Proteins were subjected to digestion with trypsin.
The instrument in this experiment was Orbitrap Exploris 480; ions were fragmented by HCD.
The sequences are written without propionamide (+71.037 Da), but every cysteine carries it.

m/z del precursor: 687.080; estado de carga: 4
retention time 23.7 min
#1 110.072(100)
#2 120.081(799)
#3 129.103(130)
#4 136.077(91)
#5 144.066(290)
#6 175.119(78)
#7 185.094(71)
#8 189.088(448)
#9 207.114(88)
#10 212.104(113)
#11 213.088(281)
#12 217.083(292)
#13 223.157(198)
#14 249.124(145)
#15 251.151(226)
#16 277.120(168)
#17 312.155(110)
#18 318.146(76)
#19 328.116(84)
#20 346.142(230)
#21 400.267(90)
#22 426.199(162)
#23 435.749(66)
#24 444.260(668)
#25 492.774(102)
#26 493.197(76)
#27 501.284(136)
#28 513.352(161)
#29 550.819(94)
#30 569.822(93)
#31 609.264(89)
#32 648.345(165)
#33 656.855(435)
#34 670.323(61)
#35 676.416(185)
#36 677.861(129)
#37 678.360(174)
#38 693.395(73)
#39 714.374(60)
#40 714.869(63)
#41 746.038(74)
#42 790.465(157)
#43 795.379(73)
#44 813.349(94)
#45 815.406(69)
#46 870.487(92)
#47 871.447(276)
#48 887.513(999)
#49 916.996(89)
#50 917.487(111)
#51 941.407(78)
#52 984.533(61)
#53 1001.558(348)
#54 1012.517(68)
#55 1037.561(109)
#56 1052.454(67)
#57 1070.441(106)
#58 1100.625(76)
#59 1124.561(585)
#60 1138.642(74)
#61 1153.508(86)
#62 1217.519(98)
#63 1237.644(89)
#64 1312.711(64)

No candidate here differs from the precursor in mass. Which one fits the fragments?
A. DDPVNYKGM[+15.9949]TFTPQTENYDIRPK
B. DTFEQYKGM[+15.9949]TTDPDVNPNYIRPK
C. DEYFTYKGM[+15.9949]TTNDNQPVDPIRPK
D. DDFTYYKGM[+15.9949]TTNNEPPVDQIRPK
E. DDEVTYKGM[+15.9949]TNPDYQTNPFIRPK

The answer is B.

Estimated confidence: 0.99
Ion assignments: 400.267 y3 +RPK; 513.352 y4 +I; 676.416 y5 +Y; 790.465 y6 +N; 887.513 y7 +P; 444.260 y7(2+); 1001.558 y8 +N; 501.284 y8(2+); 1100.625 y9 +V; 550.819 y9(2+); 1312.711 y11 +PD; 656.855 y11(2+); 714.374 y12(2+) +D; 815.406 y14(2+) +TT; 217.083 b2 +DT; 493.197 b4 +FE; 1217.519 b10; 609.264 b10(2+); 129.103 y1-H2O; 870.487 y7-NH3; 435.749 y7-NH3(2+); 984.533 y8-NH3; 492.774 y8-NH3(2+); 648.345 y11-NH3(2+); 346.142 b3-H2O; 189.088 a2; 185.094 int. DP-CO; 212.104 int. NP; 213.088 int. DP; 249.124 int. TF; 277.120 int. FE; 312.155 int. PDV; 328.116 int. DPD; 426.199 int. PDVN; 120.081 Imm-F; 136.077 Imm-Y; 714.869 y12(2+) iso1